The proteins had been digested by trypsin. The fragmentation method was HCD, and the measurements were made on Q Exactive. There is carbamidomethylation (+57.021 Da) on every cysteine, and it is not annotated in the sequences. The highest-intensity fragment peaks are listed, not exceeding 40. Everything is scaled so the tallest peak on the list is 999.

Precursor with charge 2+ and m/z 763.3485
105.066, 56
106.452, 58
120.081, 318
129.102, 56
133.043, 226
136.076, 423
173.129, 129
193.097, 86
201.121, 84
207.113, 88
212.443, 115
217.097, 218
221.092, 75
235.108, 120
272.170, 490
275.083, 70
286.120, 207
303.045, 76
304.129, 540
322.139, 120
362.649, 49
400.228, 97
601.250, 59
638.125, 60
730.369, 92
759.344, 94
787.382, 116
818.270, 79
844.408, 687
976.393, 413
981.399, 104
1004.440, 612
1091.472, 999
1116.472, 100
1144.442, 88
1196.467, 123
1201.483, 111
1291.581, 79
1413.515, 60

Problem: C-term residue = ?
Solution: R, that is, arginine.

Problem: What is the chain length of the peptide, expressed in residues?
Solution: 14 residues long.

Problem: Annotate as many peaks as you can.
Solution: 272.170 = y2, 400.228 = y3, 730.369 = y6, 787.382 = y7, 844.408 = y8, 1004.440 = y9, 1091.472 = y10, 1291.581 = y12, 235.108 = b2, 322.139 = b3, 217.097 = b2-18, 304.129 = b3-18, 207.113 = a2, 173.129 = internal SL-28, 201.121 = internal SL, 120.081 = imm F, 133.043 = imm C(cam)

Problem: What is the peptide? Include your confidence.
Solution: FSSLSCGGGCLQPR (prob. 99%)

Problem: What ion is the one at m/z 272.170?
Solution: The peak at m/z 272.170 belongs to y2, i.e. the last 2 residues (PR), charge 1+.